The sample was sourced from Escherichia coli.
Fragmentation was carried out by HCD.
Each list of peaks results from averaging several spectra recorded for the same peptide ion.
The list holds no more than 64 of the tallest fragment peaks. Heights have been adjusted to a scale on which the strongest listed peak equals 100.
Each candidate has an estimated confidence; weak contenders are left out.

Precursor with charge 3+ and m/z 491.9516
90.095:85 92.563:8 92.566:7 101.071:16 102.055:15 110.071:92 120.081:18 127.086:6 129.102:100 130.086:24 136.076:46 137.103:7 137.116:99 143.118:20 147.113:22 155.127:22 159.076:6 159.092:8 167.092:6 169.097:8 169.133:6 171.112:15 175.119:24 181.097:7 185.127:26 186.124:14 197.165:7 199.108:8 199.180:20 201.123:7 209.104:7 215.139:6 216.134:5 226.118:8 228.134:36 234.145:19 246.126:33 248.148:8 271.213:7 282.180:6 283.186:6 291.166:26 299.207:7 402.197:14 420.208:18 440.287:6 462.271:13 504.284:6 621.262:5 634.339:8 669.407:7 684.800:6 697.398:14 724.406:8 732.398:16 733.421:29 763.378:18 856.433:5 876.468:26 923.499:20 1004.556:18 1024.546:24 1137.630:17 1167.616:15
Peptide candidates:
#1 KGIYK[+8.0142]LETIEGSK	more likely than not, 80%
#2 KGIYK[+8.0142]LETLEGSK	less likely, 20%
Fragment assignments (first sequence):
  147.113 y1
  234.145 y2
  291.166 y3
  420.208 y4
  634.339 y6
  763.378 y7
  876.468 y8
  186.124 b2
  299.207 b3
  462.271 b4
  129.102 y1-H2O
  130.086 y1-NH3
  216.134 y2-H2O
  402.197 y4-H2O
  169.097 b2-NH3
  282.180 b3-NH3
  271.213 a3
  102.055 imm E
  136.076 imm Y